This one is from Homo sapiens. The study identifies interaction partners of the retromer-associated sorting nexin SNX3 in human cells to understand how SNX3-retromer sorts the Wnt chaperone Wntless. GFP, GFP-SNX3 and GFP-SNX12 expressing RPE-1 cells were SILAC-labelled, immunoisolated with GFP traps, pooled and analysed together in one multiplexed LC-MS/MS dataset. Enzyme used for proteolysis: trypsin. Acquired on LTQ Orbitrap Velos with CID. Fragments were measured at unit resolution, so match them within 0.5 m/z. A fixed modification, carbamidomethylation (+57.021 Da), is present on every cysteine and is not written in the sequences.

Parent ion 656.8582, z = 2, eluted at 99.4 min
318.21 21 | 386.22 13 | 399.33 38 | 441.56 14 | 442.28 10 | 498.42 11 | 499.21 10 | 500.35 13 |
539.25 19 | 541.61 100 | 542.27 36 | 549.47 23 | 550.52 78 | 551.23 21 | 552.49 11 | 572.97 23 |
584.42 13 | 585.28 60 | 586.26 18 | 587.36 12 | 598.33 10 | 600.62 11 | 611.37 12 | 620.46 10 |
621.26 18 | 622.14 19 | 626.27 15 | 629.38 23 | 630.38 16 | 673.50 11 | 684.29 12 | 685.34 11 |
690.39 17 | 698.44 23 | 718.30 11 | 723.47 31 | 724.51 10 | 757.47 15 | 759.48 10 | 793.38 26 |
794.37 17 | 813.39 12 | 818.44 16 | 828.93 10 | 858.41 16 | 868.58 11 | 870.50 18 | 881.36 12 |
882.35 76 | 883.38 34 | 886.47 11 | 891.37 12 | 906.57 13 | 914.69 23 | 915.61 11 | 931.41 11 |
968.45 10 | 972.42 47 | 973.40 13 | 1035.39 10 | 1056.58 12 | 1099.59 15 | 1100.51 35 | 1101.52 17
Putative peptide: LVQNCLWTLR[Label:13C(6)15N(4)] (0.99)
Modifications: a heavy SILAC label on R10
Chemical formula: C52[13C]6H95N13[15N]4O15S
Theoretical neutral mass: 1311.6997 Da
Bond coverage: 6 of 9
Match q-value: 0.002
Observed mass: 1311.702 Da
Fragment annotation: [(585.28, "y4+"), (972.42, "y7+"), (399.33, "y3+"), (1100.51, "y8+"), (698.44, "y5+"), (586.26, "y4+ 13C"), (1101.52, "y8+ 13C"), (858.41, "y6+"), (973.40, "y7+ 13C"), (598.33, "b5-NH3+")]